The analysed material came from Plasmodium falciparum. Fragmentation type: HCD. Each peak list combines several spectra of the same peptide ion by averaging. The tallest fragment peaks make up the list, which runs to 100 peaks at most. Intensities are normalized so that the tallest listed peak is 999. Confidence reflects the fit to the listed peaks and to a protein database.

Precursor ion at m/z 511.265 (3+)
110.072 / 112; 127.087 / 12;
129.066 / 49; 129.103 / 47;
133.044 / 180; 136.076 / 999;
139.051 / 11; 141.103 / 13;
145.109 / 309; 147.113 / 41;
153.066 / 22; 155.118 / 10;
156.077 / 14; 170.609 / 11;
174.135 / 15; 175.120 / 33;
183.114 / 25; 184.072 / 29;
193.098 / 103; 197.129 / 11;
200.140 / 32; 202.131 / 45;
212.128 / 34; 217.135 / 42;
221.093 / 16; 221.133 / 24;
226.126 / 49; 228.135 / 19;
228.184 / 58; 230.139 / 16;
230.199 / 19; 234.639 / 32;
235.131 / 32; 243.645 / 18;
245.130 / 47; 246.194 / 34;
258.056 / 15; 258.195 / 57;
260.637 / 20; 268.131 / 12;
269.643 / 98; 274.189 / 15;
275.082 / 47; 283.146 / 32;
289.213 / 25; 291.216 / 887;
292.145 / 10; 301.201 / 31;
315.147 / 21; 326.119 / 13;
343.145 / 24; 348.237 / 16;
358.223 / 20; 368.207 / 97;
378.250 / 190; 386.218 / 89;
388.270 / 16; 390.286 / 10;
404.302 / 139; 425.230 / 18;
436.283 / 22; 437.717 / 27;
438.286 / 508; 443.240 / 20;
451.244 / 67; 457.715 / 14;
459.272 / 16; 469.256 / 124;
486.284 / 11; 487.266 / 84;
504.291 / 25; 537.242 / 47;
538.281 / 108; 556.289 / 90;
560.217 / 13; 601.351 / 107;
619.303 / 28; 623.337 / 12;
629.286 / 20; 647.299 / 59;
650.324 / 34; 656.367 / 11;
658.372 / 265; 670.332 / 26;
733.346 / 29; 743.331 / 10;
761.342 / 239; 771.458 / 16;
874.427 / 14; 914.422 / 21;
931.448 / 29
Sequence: [iTRAQ4plex]-GPSTC[Carbamidomethyl]NLGYFK[iTRAQ4plex] [confident, 99%]
Molecular formula: C63[13C]6H106N16[15N]2O19S; Calculated mass: 1530.7744 Da; Explained intensity: 68%; Bond coverage: 9 of 10; Residues the ladder does not order: P2-S3
Labelled peaks: 136.076 is immonium Y, 291.216 is y1, 438.286 is y2, 145.109 is intact tag, 658.372 is y4, 761.342 is b6, 133.044 is immonium C(cam), 469.256 is b4-H2O, 601.351 is y3, 193.098 is internal-GY-CO, 368.207 is b3-H2O, 386.218 is b3, 487.266 is b4, 647.299 is b5, 275.082 is internal-C[Carbamidomethyl]N, 202.131 is b1, 200.140 is internal-NL-CO, 733.346 is a6, 931.448 is b8, 619.303 is a5, 914.422 is b8-NH3, 358.223 is a3, 629.286 is b5-H2O, 228.135 is internal-NL, 771.458 is y5, 459.272 is a4, 221.093 is internal-GY, 274.189 is y1-NH3, 174.135 is a1, 874.427 is b7, 560.217 is internal-PSTC[Carbamidomethyl]N, 743.331 is b6-H2O